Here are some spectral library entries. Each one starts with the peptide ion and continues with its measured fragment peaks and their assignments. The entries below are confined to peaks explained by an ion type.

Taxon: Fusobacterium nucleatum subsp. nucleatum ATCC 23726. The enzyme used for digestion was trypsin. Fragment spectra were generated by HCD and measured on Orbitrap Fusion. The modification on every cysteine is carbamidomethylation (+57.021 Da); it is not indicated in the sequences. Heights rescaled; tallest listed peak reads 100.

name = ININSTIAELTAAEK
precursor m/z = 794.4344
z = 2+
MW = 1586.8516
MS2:
147.113 5 y1+
200.140 20 a2+
201.086 3 int(AE)
211.107 11 b2-NH3+
215.139 2 int(TI)
228.135 100 b2+
258.149 5 y2-H2O+
276.156 4 y2+
314.174 4 int(IAE)
341.219 9 b3+
347.193 8 y3+
373.173 3 int(TAAE)
415.221 3 int(TIAE)
418.231 16 y4+
519.278 17 y5+
632.367 14 y6+
761.409 10 y7+
832.447 33 y8+
945.533 16 y9+
1046.582 11 y10+
1133.618 16 y11+
1247.654 21 y12+
1360.749 6 y13+
$$$$
Assignment confidence: 99%

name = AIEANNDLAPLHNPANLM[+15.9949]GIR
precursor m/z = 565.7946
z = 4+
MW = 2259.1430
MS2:
157.133 100 a2+
175.119 25 y1+
185.128 51 b2+
314.170 19 b3+
344.121 11 int(NND)
345.225 28 y3+
348.203 15 int(PLH)
462.247 40 int(PLHN)
492.269 23 y4+
537.798 16 y10-CH4SO++
541.346 13 y5-CH4SO+
569.796 25 y10++
605.350 16 y5+
642.865 13 y12-CH4SO++
643.360 17 y12-CH4SO++ isotope
655.392 34 y6-CH4SO+
666.348 13 y12-NH3++
674.865 42 y12++
678.380 15 y13-CH4SO++
710.371 29 y13++
719.383 42 y6+
728.325 46 b7+
823.478 77 y8-CH4SO+
887.478 80 y8+
937.526 47 y9-CH4SO+
1001.512 36 y9+
1138.582 12 y10+
$$$$
Assignment confidence: 99%